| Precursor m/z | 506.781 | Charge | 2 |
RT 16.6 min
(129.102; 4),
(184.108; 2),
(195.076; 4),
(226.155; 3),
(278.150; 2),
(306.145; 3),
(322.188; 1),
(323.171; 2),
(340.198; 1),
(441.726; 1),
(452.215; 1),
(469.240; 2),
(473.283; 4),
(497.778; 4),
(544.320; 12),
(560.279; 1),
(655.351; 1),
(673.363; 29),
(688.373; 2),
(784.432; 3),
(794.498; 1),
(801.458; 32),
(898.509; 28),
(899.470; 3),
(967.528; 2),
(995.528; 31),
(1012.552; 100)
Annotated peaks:
473.283	y4
544.320	y5
673.363	y6
801.458	y7
898.509	y8
340.198	b3
469.240	b4
655.351	y6-H2O
784.432	y7-NH3
195.076	b2-NH3
322.188	b3-H2O
323.171	b3-NH3
452.215	b4-NH3
184.108	a2
497.778	precursor-H2O++
1012.552	precursor
226.155	int(PK)
Shortlist: {"NPKEAGQRL": "99%"}
Formula: C42H73N15O14
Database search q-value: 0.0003
Species: Homo sapiens
Measured neutral mass: 1011.547 Da

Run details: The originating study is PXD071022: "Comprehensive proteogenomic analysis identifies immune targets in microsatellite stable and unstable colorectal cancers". Sample source (organism): Homo sapiens. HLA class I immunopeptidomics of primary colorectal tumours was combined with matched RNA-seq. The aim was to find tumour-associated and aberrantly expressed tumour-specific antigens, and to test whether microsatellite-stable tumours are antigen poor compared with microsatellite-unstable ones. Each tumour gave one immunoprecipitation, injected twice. The sample: material: primary tumor tissue (colon); clinical group: colorectal adenocarcinoma; extract: HLA class I peptides (W6/32 immunoprecipitation). No protease digestion was performed before the peptides were measured. Acquired on Orbitrap Ascend.